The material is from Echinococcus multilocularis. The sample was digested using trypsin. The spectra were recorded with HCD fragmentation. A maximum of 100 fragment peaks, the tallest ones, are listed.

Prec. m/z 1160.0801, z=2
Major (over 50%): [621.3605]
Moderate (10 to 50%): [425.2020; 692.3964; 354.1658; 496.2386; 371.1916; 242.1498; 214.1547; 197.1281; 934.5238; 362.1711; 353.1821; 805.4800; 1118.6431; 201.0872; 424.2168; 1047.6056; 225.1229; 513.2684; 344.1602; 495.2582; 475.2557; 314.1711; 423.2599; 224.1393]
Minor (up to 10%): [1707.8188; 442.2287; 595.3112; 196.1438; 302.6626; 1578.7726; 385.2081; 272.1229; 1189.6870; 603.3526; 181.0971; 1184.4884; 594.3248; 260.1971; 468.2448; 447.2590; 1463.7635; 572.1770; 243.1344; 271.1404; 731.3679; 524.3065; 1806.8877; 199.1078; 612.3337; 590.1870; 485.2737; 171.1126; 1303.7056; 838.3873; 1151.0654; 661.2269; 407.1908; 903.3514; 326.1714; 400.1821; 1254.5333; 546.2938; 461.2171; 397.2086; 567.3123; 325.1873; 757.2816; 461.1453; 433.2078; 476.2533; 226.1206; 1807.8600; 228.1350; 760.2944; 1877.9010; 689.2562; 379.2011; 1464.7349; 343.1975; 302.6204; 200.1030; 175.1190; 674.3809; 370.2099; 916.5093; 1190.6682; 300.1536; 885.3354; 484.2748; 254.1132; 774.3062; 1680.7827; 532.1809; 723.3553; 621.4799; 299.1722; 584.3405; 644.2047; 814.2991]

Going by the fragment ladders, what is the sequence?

The precursor sits at m/z 1160.0801 with charge 2+, so the neutral mass is 2318.146 Da.

With water plus a proton (19.018) as the starting point, the y ladder from the C-terminus reads:
y2 260.1971: +241.1793 = perhaps K + L/I (order unknown)
y3 423.2599: +163.0628 = Y
y4 524.3065: +101.0466 = T
y5 621.3605: +97.0540 = P
y6 692.3964: +71.0359 = A
y7 805.4800: +113.0836 = L/I
y8 934.5238: +129.0438 = E
y9 1047.6056: +113.0818 = L/I
y10 1118.6431: +71.0375 = A
y11 1189.6870: +71.0439 = A
y13 1463.7635: +274.0765 = perhaps C(+57.02) + N (order unknown)
y14 1578.7726: +115.0091 = D
y15 1707.8188: +129.0462 = E
y16 1806.8877: +99.0689 = V
Remainder from the last y ion to MH+: 512.27 = a gap that this step does not resolve

Take a proton (1.007) as the start and read the b series from the N-terminus:
b2 242.1498: +241.1425 = perhaps L/I + Q (order unknown)
b3 371.1916: +129.0418 = E
b4 442.2287: +71.0371 = A
b5 513.2684: +71.0397 = A
b6 612.3337: +99.0653 = V

Partial sequence: [241.1425]EAAVED[274.0765]AALELAPTY[241.1793]. L = Leu or Ile.

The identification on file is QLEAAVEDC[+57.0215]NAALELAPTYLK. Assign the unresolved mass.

QL weighs 241.143, for the gap of 241.1425.
C[+57.0215]N weighs 274.074, for the gap of 274.0765.
LK weighs 241.179, for the gap of 241.1793.
Its calculated mass is 2318.146 Da, and the precursor gives 2318.146.

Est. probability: 0.99
Ion assignments:
- int AV, 171.1126
- int PT-H2O, 181.0971
- int PT, 199.1078
- int EA, 201.0872
- a2, 214.1547
- b2-H2O, 224.1393
- b2-NH3, 225.1229
- b2, 242.1498
- int LE, 243.1344
- int EAA-H2O, 254.1132
- y2, 260.1971
- int EAA, 272.1229
- int AVE, 300.1536
- int LEA, 314.1711
- a3, 343.1975
- int PTY-H2O, 344.1602
- b3-H2O, 353.1821
- b3-NH3, 354.1658
- int PTY, 362.1711
- int NAAL, 370.2099
- b3, 371.1916
- int LEAA, 385.2081
- y3, 423.2599
- b4-H2O, 424.2168
- b4-NH3, 425.2020
- int APTY, 433.2078
- b4, 442.2287
- int DC[+57.0215]NA, 461.1453
- int PTYL, 475.2557
- a5, 485.2737
- b5-H2O, 495.2582
- b5-NH3, 496.2386
- b5, 513.2684
- y4, 524.3065
- a6, 584.3405
- b6-H2O, 594.3248
- b6-NH3, 595.3112
- y5-H2O, 603.3526
- b6, 612.3337
- y5, 621.3605
- y6-H2O, 674.3809
- y6, 692.3964
- y7, 805.4800
- b8-H2O, 838.3873
- y8-H2O, 916.5093
- y8, 934.5238
- y9, 1047.6056
- y10, 1118.6431
- parent-H2O++, 1151.0654
- b11-NH3, 1184.4884
- y11, 1189.6870
- b12-H2O, 1254.5333
- y13, 1463.7635
- y14, 1578.7726
- b16-H2O, 1680.7827
- y15, 1707.8188
- y16, 1806.8877